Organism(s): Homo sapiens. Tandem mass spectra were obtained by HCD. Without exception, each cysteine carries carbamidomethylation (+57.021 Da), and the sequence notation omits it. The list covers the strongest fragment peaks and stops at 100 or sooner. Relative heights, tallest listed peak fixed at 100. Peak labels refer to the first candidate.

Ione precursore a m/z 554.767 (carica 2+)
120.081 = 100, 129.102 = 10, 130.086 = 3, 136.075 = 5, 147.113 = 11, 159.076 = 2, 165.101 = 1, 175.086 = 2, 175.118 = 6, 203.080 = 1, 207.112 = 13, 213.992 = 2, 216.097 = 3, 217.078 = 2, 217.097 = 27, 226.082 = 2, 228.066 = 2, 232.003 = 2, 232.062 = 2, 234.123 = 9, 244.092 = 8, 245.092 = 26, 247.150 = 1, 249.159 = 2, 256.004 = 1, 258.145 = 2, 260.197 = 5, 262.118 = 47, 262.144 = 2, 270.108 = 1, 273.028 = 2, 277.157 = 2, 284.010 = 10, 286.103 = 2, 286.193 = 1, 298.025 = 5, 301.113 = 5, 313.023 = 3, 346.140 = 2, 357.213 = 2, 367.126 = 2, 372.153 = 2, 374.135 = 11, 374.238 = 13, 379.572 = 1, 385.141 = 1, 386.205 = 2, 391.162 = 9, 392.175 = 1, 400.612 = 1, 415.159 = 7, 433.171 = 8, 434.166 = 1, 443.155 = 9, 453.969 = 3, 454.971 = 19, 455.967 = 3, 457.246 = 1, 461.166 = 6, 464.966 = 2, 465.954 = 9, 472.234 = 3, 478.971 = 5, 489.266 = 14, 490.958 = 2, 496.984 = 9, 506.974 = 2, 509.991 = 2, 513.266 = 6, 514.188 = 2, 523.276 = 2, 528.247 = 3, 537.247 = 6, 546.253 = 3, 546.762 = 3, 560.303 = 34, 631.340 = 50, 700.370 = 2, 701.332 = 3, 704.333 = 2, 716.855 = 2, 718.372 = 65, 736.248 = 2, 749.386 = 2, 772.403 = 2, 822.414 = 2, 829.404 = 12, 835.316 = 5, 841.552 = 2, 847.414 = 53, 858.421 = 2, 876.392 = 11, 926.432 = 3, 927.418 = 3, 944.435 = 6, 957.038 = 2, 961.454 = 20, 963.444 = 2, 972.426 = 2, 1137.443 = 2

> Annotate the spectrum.
120.081 = F immonium, 129.102 = y1-H2O, 130.086 = y1-NH3, 147.113 = y1, 159.076 = int(SA), 216.097 = int(NE-CO), 226.082 = int(NE-H2O), 234.123 = a2, 244.092 = int(NE), 245.092 = b2-NH3, 260.197 = y2, 262.118 = b2, 301.113 = int(ADN), 357.213 = y3-NH3, 372.153 = int(AADN), 374.135 = b3-NH3, 374.238 = y3, 391.162 = b3, 461.166 = b4-NH3, 472.234 = y4-NH3, 489.266 = y4, 546.253 = p-NH3^2, 560.303 = y5, 631.340 = y6, 718.372 = y7, 829.404 = y8-H2O, 847.414 = y8, 944.435 = y9-NH3, 961.454 = y9

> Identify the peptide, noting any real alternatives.
FNESAADNLK
Chance of being right: 99%

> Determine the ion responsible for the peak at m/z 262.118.
Peak at m/z 262.118, assigned b2: the first 2 residues (FN), charge 1+.

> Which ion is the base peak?
For m/z 120.081, the assignment is F immonium: the immonium ion of phenylalanine.

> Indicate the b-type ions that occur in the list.
b2 and b3.

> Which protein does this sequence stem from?
Granule associated Rac and RHOG effector protein 1 (GARRE1, O15063), residues 356 to 365.